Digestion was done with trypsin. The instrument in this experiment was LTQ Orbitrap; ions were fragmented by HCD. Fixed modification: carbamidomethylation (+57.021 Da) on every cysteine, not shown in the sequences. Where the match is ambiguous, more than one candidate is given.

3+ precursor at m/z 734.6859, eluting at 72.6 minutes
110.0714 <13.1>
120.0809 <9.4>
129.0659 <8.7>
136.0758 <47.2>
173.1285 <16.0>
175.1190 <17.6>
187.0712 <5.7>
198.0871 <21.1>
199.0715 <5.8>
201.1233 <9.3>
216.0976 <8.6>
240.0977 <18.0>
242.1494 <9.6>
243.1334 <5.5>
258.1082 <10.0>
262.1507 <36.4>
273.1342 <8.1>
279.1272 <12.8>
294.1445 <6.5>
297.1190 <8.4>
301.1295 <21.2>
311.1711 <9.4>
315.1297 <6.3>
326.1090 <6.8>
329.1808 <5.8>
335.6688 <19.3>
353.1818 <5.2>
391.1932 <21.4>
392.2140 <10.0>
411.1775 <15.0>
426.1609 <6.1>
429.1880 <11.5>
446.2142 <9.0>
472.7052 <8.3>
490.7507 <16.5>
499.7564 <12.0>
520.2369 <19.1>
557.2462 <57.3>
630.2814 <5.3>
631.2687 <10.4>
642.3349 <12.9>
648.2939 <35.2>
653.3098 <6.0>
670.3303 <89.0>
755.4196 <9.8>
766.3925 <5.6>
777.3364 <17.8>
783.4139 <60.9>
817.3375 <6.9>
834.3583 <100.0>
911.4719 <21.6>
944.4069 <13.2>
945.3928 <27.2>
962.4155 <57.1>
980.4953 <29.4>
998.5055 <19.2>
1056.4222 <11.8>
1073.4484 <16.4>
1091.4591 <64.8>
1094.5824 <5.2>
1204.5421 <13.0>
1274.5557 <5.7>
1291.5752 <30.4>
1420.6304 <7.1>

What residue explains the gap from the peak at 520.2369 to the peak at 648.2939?
Delta = 128.0570; match: glutamine (Q) (residue mass 128.0586).

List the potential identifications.
1) HYQQLLQSLEQGEQEESR | near certain, 99%

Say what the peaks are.
110.0714 (imm. H), 136.0758 (imm. Y), 173.1285 (SL-CO internal), 175.1190 (y1), 187.0712 (GE internal), 198.0871 (QS-H2O internal), 201.1233 (SL internal), 216.0976 (QS internal), 240.0977 (EQ-H2O internal), 242.1494 (QL internal), 243.1334 (LE internal), 258.1082 (EQ internal), 262.1507 (y2), 273.1342 (a2), 279.1272 (b4++), 297.1190 (EQG-H2O internal), 301.1295 (b2), 311.1711 (LQS-H2O internal), 315.1297 (EQG internal), 329.1808 (LQS internal), 335.6688 (b5++), 391.1932 (y3), 392.2140 (b6++), 411.1775 (b3-H2O), 429.1880 (b3), 472.7052 (y8-H2O++), 490.7507 (b8-H2O++), 499.7564 (b8++), 520.2369 (y4), 557.2462 (b4), 630.2814 (y5-H2O), 631.2687 (y5-NH3), 642.3349 (a5), 648.2939 (y5), 653.3098 (b5-NH3), 670.3303 (b5), 755.4196 (a6), 766.3925 (b6-NH3), 777.3364 (y6), 783.4139 (b6), 817.3375 (y7-NH3), 834.3583 (y7), 911.4719 (b7), 944.4069 (y8-H2O), 945.3928 (y8-NH3), 962.4155 (y8), 980.4953 (b8-H2O), 998.5055 (b8), 1073.4484 (y9-H2O), 1091.4591 (y9), 1204.5421 (y10), 1274.5557 (y11-NH3), 1291.5752 (y11)